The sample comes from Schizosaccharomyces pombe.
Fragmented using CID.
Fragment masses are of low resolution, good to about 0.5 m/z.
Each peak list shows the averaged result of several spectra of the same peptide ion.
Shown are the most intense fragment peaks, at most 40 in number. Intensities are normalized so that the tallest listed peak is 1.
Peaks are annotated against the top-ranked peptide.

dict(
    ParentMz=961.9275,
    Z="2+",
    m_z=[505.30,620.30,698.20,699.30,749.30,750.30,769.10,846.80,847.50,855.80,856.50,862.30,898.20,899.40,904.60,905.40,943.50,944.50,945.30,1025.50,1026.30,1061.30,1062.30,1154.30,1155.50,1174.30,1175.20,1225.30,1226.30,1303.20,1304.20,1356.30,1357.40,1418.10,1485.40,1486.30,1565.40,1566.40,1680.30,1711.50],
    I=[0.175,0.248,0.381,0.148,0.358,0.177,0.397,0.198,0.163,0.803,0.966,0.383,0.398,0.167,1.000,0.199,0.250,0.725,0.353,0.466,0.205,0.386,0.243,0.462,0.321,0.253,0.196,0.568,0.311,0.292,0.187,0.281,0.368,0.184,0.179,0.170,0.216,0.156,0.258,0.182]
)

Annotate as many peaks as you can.
ion	m/z
y4	505.30
y5	620.30
y6	749.30
y7	862.30
y8	1025.50
y9	1154.30
y10	1225.30
y11	1356.30
y12	1485.40
y14(2+)	855.80
y15(2+)	904.60
b6	698.20
b7	769.10
b8	898.20
b9	1061.30
b10	1174.30
b11	1303.20
b13	1565.40
y14-18(2+)	846.80
b6 isotope	699.30
y6 isotope	750.30
y8 isotope	1026.30
b9 isotope	1062.30
y9 isotope	1155.50
b10 isotope	1175.20
y10 isotope	1226.30
b11 isotope	1304.20
y12 isotope	1486.30
b13 isotope	1566.40

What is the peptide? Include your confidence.
DPPQEMAEYLEDFNPK
Estimated probability: 0.99

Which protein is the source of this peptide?
Protein sco1 (sco1, O42899), residues 168 to 183.

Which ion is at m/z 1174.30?
At m/z 1174.30: b10, corresponding to the first 10 residues (DPPQEMAEYL), charge 1+.